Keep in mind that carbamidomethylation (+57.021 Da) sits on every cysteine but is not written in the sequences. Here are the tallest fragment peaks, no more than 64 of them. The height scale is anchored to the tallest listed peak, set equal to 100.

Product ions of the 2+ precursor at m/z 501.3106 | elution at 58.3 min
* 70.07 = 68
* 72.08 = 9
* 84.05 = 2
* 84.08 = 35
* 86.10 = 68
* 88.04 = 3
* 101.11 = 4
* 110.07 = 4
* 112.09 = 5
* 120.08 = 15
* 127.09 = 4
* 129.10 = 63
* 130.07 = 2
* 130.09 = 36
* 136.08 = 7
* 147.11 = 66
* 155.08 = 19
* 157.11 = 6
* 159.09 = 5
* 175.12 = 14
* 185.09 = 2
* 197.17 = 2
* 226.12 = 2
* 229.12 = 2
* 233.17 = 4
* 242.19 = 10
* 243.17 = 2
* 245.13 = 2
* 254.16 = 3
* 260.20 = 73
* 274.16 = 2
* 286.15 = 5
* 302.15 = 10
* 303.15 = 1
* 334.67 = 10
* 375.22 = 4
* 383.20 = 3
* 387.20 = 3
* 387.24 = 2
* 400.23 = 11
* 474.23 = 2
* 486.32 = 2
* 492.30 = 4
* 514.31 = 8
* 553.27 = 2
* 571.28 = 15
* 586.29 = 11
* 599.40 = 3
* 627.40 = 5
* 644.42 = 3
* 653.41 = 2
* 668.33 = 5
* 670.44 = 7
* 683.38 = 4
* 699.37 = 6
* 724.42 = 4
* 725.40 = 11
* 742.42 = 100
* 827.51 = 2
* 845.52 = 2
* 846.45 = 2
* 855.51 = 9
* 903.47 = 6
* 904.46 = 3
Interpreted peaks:
147.11: y1 +K
260.20: y2 +L
375.22: y3 +D
845.52: y7
254.16: b2 +RP
514.31: b4 +FL
627.40: b5 +L
742.42: b6 +D
855.51: b7 +L
129.10: y1-H2O
130.09: y1-NH3
242.19: y2-H2O
243.17: y2-NH3
827.51: y7-H2O
724.42: b6-H2O
725.40: b6-NH3
486.32: a4
599.40: a5
492.30: precursor-H2O++
229.12: internal-LD
245.13: internal-PF
70.07: Imm-P
84.08: Imm-K-NH3
86.10: Imm-L/I
88.04: Imm-D
101.11: Imm-K
112.09: Imm-R-NH3
120.08: Imm-F
Call: RPFLLDLK [almost certain, 99%]
PTMs: none
Mass error: -0.3 ppm
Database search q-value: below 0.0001
From protein: Aldehyde dehydrogenase (MXAN_6986, Q1CWX3)
Species: Myxococcus xanthus
Stretches of unproven order: F3-L4

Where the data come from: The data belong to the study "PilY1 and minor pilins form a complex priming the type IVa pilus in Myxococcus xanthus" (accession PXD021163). Species: Myxococcus xanthus DK 1622. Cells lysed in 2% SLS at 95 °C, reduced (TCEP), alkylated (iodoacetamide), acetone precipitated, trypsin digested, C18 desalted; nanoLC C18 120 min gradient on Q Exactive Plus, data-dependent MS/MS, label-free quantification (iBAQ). Protein digestion was performed with trypsin.